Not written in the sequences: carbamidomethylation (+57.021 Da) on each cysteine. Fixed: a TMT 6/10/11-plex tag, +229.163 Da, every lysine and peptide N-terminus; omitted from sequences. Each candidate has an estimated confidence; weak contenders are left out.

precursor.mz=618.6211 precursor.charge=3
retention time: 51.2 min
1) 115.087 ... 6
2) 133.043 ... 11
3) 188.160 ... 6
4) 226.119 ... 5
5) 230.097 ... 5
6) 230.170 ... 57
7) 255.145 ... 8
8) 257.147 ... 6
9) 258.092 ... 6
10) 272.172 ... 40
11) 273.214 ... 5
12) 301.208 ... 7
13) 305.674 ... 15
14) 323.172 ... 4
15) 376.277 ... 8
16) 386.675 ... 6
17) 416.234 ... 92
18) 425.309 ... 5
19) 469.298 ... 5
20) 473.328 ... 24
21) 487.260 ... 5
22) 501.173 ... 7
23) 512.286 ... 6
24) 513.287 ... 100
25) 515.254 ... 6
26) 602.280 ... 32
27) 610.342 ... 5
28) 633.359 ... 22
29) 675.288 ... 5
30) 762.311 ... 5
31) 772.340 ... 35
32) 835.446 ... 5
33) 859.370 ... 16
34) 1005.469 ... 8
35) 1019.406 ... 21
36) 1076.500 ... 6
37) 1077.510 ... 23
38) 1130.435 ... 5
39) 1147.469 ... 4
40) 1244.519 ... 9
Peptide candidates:
- ADPPPQCSPCNEPR (0.99)
Elemental formula: C73[13C]4H121N22[15N]O26S2; Monoisotopic mass: 1852.8399 Da; Mass error: +0.8 ppm; Intensity explained: 72%; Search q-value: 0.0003; Residues whose order the peaks leave open: N11-E12, P13-R14
Annotation: 133.043 Imm-C(cam), 226.119 internal-PQ, 230.097 internal-PC-CO, 230.170 tag ion, 255.145 y2-NH3, 258.092 internal-PC, 272.172 y2, 273.214 a1, 301.208 b1, 323.172 internal-PPQ, 386.675 y6 2+, 416.234 b2, 501.173 internal-PCNE, 513.287 b3, 515.254 y4, 610.342 b4, 675.288 y5, 772.340 y6, 835.446 b6, 859.370 y7, 1019.406 y8, 1130.435 y9-NH3, 1147.469 y9, 1244.519 y10

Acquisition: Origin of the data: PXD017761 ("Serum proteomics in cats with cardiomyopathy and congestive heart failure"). Derived from Felis catus. Peptides were produced with trypsin as the protease. The instrument in this experiment was Q Exactive.